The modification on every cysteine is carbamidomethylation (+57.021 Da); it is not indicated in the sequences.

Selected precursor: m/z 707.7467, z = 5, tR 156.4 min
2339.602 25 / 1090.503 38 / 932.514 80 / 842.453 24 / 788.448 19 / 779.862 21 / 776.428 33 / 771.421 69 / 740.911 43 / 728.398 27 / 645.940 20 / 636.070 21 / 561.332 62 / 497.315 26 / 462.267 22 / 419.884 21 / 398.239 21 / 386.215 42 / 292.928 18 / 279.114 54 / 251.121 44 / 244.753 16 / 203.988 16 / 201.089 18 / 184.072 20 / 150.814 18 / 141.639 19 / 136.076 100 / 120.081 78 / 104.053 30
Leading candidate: MFIIDKVDGDVCSLNEFSITGSTYAPEGEVLK
Confidence: 60%
Other possibilities: something else (40%)
Measured neutral mass: 3533.697 Da
Peak annotations: {"imm(Y)": 136.076, "imm(F)": 120.081, "y7": 771.421, "b2": 279.114, "a2": 251.121, "y7^2": 386.215, "imm(M)": 104.053, "y8": 842.453}

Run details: This one is from Mus musculus. Experimental condition: genotype: wild type; material: skeletal muscle; extract: integral membrane fraction (carbonate-extracted); time: adult. For digestion, trypsin was used.